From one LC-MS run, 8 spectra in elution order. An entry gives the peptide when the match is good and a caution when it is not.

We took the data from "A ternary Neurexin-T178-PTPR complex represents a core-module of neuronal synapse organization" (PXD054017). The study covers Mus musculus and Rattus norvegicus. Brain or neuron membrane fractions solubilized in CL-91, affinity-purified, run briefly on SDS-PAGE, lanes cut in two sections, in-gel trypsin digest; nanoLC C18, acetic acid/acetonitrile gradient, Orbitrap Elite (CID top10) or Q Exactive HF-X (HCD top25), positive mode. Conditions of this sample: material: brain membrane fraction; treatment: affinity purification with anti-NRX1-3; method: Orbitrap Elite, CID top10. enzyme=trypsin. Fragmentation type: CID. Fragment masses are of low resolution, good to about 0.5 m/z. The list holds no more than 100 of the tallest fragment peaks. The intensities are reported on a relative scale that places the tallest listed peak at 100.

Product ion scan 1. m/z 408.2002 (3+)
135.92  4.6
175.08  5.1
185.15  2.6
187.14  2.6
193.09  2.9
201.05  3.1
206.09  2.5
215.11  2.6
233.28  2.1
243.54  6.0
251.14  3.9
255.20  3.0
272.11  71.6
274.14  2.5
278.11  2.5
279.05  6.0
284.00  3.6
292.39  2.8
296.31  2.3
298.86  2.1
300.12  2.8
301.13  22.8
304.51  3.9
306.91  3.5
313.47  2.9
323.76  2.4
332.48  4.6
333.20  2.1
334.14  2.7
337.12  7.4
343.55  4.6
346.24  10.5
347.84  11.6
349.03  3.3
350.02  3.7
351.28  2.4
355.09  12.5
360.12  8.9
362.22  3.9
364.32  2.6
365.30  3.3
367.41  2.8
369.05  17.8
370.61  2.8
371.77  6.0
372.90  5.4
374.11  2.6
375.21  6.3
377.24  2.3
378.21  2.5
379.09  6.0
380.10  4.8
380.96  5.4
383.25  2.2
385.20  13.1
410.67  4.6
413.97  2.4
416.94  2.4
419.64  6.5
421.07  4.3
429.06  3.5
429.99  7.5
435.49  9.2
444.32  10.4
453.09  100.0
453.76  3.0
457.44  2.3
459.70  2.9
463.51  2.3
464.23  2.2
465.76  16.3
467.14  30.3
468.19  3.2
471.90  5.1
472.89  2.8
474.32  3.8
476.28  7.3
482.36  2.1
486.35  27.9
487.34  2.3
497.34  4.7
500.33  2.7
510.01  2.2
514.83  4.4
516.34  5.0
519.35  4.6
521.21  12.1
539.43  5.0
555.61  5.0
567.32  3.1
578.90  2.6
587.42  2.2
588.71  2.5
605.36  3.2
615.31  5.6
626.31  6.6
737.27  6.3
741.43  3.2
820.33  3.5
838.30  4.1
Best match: YHYS[+27.9949]SATIPR
Estimated probability: 0.55
Not ruled out: YHYSS[+27.9949]ATIPR, 0.30
Fragment ions (first sequence): y1+ 175.08 | y2+ 272.11 | b2+ 301.13 | b6-H2O++ 360.12 | b6++ 369.05 | y3+ 385.20 | b3+ 464.23 | b8-H2O++ 467.14 | y4+ 486.35 | y4+ isotope 487.34 | y9-H2O++ 521.21 | b6+ 737.27 | b7+ 838.30

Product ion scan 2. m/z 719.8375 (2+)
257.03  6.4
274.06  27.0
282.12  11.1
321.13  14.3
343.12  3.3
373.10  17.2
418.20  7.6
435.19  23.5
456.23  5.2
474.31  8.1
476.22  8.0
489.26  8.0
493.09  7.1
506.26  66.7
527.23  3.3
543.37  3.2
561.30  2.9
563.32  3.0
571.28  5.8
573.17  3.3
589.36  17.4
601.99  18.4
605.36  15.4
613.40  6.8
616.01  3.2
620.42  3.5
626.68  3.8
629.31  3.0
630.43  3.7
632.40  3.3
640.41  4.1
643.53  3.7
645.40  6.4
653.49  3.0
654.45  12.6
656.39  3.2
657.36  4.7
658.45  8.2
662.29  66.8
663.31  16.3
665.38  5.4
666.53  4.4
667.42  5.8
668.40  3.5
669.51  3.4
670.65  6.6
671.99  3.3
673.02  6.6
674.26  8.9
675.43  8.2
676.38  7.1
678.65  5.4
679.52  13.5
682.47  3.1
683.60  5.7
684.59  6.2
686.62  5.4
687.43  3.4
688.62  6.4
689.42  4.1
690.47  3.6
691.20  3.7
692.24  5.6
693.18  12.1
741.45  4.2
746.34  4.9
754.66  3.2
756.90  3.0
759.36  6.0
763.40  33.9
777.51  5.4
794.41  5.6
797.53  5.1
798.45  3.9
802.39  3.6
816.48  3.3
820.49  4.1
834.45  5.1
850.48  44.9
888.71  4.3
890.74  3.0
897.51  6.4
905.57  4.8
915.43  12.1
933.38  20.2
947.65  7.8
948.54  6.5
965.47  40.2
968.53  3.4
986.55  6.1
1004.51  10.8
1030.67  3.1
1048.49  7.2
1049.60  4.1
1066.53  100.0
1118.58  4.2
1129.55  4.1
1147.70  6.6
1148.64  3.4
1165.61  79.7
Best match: IC[+57.0215]VTDSTGVANC[+71.0371]K
Estimated probability: 0.75
Fragment ions: b2+ 274.06 | y2+ 321.13 | b3+ 373.10 | y3-NH3+ 418.20 | y3+ 435.19 | b4-H2O+ 456.23 | b4+ 474.31 | y4-NH3+ 489.26 | y4+ 506.26 | a5+ 561.30 | b5-H2O+ 571.28 | b5+ 589.36 | y5+ 605.36 | y12-H2O++ 654.45 | b6-H2O+ 658.45 | y6+ 662.29 | y6+ isotope 663.31 | y7-NH3+ 746.34 | b7-H2O+ 759.36 | y7+ 763.40 | b7+ 777.51 | b8-H2O+ 816.48 | b8+ 834.45 | y8+ 850.48 | b9-H2O+ 915.43 | b9+ 933.38 | y9+ 965.47 | b10-H2O+ 986.55 | b10+ 1004.51 | y10-H2O+ 1048.49 | y10-H2O+ isotope 1049.60 | y10+ 1066.53 | b11+ 1118.58 | y11+ 1165.61

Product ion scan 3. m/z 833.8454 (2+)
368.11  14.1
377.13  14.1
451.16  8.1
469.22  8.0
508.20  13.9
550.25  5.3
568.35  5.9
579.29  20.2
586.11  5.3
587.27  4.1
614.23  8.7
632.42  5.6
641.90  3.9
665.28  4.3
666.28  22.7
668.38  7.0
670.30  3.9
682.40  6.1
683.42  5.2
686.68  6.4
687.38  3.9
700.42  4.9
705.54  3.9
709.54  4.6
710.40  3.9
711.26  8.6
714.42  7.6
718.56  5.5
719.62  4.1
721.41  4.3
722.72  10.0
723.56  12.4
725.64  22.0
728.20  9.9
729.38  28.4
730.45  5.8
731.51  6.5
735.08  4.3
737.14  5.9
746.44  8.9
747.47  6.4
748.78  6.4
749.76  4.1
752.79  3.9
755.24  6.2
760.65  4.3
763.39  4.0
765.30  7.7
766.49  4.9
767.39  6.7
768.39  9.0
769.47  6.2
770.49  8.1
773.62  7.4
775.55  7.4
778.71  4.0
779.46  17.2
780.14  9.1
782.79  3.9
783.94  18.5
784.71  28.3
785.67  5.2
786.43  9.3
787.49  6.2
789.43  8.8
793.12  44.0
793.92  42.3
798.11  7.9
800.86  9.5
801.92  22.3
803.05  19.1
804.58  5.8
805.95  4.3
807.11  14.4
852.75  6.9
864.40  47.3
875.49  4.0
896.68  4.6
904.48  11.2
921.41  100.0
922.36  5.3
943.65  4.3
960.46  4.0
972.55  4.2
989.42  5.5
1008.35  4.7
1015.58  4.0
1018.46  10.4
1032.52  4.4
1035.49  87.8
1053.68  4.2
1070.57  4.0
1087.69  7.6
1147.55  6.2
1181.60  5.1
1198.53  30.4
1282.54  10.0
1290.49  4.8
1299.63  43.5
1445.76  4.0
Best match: M[+15.9949]GYTYNGPTSAMS[+27.9949]SR
Estimated probability: 0.45
Not ruled out: M[+15.9949]GYTYNGPTSAMSS[+27.9949]R, 0.45
Source protein: Claudin-10 (Cldn10, Q9Z0S6)
Fragment ions (first sequence): b3+ 368.11 | y3+ 377.13 | b4-H2O+ 451.16 | b4+ 469.22 | y4+ 508.20 | y5+ 579.29 | b5-H2O+ 614.23 | y6+ 666.28 | b6-H2O+ 728.20 | b6-NH3+ 729.38 | b6-NH3+ isotope 730.45 | b6+ 746.44 | y7+ 767.39 | y8+ 864.40 | y9-NH3+ 904.48 | y9+ 921.41 | y9+ isotope 922.36 | y10-NH3+ 1018.46 | y10+ 1035.49 | y11+ 1198.53 | y12-NH3+ 1282.54 | b12+ 1290.49 | y12+ 1299.63

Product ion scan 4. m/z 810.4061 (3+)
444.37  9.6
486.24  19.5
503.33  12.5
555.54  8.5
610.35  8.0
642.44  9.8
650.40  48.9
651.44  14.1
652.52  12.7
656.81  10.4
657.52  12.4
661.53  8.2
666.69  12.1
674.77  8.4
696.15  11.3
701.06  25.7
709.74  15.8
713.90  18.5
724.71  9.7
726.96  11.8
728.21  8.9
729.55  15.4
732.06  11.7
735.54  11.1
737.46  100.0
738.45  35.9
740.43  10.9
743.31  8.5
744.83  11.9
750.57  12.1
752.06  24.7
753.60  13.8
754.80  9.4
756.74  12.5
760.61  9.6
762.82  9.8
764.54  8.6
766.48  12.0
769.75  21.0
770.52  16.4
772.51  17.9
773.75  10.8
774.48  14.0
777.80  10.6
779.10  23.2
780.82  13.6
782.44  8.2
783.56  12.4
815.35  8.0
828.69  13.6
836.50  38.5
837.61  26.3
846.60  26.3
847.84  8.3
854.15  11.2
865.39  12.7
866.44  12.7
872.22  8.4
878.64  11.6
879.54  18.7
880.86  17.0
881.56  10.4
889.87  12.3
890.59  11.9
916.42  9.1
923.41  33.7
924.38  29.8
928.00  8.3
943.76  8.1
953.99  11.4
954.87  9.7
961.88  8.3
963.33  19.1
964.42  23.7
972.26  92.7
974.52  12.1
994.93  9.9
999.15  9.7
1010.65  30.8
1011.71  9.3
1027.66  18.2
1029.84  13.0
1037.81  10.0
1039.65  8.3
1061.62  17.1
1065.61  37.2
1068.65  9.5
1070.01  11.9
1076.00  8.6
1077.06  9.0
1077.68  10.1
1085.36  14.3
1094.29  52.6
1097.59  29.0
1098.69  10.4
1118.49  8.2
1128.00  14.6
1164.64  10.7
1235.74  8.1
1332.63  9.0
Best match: IQEDPN[+0.9840]GKTFTVSSSVSFQVTR as its M+1 isotope
Estimated probability: 0.90
Calculated monoisotopic mass: 2427.1918 Da | Bonds covered: 12 of 21 | Order taken from the database: I1-Q2, P5-V12, T21-R22
Fragment ions: b4+ 486.24 | y4+ 503.33 | y5+ 650.40 | y5+ isotope 651.44 | y6+ 737.46 | y6+ isotope 738.45 | b14++ 753.60 | y7+ 836.50 | b16++ 846.60 | b8-H2O+ 865.39 | y17++ or y8+ 923.41 | y18++ 972.26 | y9+ 1010.65 | y9+ isotope 1011.71 | b19++ 1027.66 | y19++ 1029.84 | b20++ 1077.06 | y20++ 1094.29 | y10+ 1097.59 | y10+ isotope 1098.69

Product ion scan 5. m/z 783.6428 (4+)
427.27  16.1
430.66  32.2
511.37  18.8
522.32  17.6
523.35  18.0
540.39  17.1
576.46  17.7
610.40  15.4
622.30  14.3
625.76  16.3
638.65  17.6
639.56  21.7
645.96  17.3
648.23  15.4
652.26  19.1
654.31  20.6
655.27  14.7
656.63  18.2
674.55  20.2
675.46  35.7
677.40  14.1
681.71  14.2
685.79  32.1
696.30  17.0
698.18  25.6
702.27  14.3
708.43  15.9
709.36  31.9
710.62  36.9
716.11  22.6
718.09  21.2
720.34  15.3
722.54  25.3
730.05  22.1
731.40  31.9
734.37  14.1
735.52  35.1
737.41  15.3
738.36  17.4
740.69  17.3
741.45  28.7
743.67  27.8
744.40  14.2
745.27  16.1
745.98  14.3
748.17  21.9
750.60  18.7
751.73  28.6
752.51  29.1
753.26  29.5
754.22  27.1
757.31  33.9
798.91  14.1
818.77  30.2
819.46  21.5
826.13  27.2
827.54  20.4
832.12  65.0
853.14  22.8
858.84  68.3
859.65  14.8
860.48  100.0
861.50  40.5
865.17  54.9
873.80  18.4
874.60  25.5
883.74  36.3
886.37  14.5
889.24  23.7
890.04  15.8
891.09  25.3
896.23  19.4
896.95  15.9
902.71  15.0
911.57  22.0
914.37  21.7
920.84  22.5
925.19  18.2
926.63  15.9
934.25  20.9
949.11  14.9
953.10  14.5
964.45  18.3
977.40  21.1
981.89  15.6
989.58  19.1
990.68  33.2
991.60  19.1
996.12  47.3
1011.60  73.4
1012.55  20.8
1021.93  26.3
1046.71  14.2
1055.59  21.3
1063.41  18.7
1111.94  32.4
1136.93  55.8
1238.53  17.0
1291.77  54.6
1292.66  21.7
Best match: LQNAIVNGVLQN[+0.9840]TETTSKETEPDC[+57.0215]LEVK
Estimated probability: 0.45
Not ruled out: LQNAIVN[+0.9840]GVLQNTETTSKETEPDC[+57.0215]LEVK, 0.30; LQNAIVNGVLQ[+0.9840]NTETTSKETEPDC[+57.0215]LEVK, 0.20
Fragment ions (first sequence): b4+ 427.27 | y7++ 430.66 | b5-H2O+ 522.32 | b5+ 540.39 | y5+ 648.23 | b15++ 798.91 | y14++ 818.77 | y22+++ 832.12 | y7+ 860.48 | y7+ isotope 861.50 | y23+++ 865.17 | y15++ 883.74 | y16++ 934.25 | y8+ 989.58 | y18++ 1055.59 | y19++ 1111.94 | b21++ 1136.93

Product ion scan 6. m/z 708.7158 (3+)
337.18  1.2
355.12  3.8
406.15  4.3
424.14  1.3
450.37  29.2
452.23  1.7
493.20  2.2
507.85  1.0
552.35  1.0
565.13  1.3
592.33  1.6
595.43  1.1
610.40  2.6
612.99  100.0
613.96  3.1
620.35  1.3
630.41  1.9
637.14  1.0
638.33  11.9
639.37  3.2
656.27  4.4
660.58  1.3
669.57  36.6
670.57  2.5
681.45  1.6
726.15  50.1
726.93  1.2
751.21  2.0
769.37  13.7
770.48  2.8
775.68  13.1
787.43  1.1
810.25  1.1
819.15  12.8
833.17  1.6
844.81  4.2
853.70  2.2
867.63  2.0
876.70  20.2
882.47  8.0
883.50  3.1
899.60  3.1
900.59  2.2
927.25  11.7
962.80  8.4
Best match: EAATS[+27.9949]SVLLPLDPGDRVSLR
Estimated probability: 0.60
Not ruled out: EAATSS[+27.9949]VLLPLDPGDRVSLR, 0.30
Fragment ions (first sequence): b4-H2O+ 355.12 | y8++ 450.37 | y11++ 612.99 | b7-H2O+ 656.27 | y12++ 669.57 | y13++ 726.15 | b8-H2O+ 769.37 | b8-H2O+ isotope 770.48 | y14++ 775.68 | y15++ 819.15 | y16++ 876.70 | b9-H2O+ or y8-NH3+ 882.47 | y8+ 899.60 | y17++ 927.25 | y18++ 962.80

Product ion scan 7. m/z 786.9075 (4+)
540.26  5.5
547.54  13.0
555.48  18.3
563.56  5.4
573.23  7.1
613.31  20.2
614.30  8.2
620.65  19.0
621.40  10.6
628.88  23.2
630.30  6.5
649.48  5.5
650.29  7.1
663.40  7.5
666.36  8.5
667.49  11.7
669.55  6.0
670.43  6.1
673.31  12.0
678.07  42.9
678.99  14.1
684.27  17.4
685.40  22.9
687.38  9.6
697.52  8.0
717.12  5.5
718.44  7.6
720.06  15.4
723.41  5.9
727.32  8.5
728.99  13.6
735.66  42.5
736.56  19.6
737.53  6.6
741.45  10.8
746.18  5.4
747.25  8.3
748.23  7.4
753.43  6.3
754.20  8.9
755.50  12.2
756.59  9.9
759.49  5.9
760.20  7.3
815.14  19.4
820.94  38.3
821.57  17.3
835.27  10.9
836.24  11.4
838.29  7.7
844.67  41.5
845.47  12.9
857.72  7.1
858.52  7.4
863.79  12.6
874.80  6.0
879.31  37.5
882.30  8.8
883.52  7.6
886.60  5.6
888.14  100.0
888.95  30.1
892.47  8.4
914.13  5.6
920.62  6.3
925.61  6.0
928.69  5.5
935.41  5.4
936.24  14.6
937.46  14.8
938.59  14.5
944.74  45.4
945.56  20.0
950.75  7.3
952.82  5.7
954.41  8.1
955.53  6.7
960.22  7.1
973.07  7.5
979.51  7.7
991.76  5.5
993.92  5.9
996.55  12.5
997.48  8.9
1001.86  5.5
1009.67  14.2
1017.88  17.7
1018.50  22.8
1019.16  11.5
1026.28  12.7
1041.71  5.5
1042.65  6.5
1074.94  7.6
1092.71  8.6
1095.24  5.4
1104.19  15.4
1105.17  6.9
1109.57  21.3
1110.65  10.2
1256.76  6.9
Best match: LLSQNQPSQIFLSMSDNFRPVQPLNNR as its M+1 isotope
Estimated probability: 0.80
Not ruled out: LLSQNQPSQIFLSMSDN[+0.9840]FRPVQPLNNR, 0.05
Fragment ions (first sequence): y5+ 613.31 | y5+ isotope 614.30 | b6-H2O+ 666.36 | y11++ 678.07 | b6+ 684.27 | b13++ 728.99 | y12++ 735.66 | y6+ 741.45 | y21+++ 820.94 | y14++ 844.67 | y15++ 888.14 | y8+ 937.46 | y16++ 944.74 | b9+ 996.55 | b9+ isotope 997.48 | y17++ 1017.88 | b18++ 1026.28 | b19++ 1104.19 | b10+ 1109.57 | b10+ isotope 1110.65 | b11+ 1256.76

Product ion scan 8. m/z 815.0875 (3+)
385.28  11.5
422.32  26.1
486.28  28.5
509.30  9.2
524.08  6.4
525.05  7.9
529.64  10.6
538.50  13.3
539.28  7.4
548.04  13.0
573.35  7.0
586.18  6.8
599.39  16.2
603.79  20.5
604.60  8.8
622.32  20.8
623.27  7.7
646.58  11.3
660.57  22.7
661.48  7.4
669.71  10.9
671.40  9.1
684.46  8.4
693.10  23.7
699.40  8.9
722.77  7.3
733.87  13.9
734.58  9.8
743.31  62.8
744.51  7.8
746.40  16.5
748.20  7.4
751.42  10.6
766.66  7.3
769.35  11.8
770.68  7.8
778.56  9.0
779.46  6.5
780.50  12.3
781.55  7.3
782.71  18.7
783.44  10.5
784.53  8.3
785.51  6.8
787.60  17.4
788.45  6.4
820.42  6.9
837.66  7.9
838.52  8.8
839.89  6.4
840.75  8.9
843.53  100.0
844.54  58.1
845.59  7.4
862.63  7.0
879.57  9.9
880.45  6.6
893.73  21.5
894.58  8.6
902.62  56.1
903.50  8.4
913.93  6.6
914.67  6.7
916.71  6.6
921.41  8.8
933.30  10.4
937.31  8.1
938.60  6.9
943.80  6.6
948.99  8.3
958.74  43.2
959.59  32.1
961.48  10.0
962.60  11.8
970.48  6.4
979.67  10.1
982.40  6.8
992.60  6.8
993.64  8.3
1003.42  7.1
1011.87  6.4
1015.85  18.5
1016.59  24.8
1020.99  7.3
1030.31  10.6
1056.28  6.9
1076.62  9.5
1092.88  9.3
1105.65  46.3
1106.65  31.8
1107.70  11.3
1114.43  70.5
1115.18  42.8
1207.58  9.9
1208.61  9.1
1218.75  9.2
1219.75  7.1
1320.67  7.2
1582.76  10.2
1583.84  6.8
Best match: QSPVN[+0.9840]IETSHMIFDPFLTPLR
Estimated probability: 0.50
Not ruled out: Q[+0.9840]SPVNIETSHMIFDPFLTPLR, 0.15
Fragment ions (first sequence): y3+ 385.28 | y7++ 422.32 | y4+ 486.28 | b5-H2O+ 509.30 | b10++ 548.04 | y5+ 599.39 | b6-H2O+ 622.32 | b12++ 669.71 | b13++ 743.31 | y6+ 746.40 | b7-H2O+ 751.42 | b7+ 769.35 | y13-H2O++ 778.56 | y13++ 787.60 | y7+ 843.53 | y7+ isotope 844.54 | y15++ 902.62 | b16-H2O++ 913.93 | y8+ or y16++ 958.74 | b17-H2O++ 970.48 | b17++ 979.67 | y17++ 1016.59 | b18-H2O++ 1020.99 | b18++ 1030.31 | y9+ 1105.65 | y9+ isotope 1106.65 | y19++ 1114.43 | b11-H2O+ 1207.58 | b11-H2O+ isotope 1208.61 | y10+ 1218.75 | y10+ isotope 1219.75 | b12-H2O+ 1320.67 | b14-H2O+ 1582.76 | b14-H2O+ isotope 1583.84